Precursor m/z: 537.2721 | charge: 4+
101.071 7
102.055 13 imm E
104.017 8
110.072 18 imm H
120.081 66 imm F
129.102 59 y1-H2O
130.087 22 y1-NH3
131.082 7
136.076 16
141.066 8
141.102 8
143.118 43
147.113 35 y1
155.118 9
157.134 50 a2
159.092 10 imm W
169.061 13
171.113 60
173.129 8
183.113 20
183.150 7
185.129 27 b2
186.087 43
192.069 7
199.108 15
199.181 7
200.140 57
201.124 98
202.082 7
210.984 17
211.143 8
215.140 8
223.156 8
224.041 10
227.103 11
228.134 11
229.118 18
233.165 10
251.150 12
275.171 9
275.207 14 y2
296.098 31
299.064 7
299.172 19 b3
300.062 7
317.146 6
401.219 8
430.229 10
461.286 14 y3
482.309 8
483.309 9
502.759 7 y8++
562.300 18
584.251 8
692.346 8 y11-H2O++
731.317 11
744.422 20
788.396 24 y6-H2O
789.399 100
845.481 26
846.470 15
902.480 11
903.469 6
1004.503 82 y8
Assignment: IANLFEGM(ox)HIPTTEDWKK (highly likely)
Molecular formula: C97H148N24O29S
Matched intensity: 35%
Backbone bonds with an ion: 6 of 17
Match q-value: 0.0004
Species: Bacillus subtilis
Measured neutral mass: 2145.059 Da

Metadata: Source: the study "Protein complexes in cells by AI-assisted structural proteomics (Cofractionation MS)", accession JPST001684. Organism: Bacillus subtilis subsp. subtilis str. 168. Protein digestion was performed with trypsin. These spectra were measured on Q Exactive.